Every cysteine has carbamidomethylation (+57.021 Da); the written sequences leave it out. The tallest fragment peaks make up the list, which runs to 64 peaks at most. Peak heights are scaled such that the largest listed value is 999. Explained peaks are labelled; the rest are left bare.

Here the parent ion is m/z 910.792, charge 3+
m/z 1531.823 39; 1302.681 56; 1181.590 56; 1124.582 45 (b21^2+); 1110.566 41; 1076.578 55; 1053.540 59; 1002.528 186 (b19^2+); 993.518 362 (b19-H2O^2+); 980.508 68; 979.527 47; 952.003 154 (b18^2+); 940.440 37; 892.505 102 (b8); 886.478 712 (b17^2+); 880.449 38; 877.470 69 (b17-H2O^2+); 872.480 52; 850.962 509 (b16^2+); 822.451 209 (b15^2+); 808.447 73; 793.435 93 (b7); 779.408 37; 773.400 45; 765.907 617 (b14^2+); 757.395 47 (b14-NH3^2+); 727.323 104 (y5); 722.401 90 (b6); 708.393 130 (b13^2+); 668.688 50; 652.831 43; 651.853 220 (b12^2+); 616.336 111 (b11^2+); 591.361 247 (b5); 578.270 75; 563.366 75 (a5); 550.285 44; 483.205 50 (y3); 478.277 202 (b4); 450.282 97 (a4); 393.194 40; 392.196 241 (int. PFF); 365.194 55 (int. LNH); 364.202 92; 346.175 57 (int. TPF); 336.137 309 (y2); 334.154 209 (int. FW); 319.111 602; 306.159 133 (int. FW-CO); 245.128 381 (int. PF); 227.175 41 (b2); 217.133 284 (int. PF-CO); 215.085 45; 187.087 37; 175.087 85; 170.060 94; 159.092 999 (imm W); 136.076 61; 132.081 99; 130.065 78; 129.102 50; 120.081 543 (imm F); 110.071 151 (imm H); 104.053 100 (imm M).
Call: ILNHIMAVTTHALDIGAMTPFFWM
Assignment confidence: 99%
Elemental formula: C127H192N30O31S3
Calculated monoisotopic mass: 2729.3532 Da
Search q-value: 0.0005
Measured neutral mass: 2729.354 Da
Specificity: one end was not made by the enzyme
Order taken from the database: N3-H4, T9-H11, P20-F21, W23-M24

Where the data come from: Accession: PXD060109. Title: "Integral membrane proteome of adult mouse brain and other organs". Taxonomy: Mus musculus. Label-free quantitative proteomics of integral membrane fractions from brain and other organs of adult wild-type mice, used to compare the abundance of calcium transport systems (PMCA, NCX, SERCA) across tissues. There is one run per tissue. Conditions of this sample: genotype: wild type; material: heart; extract: integral membrane fraction (carbonate-extracted); time: adult. Protease: trypsin.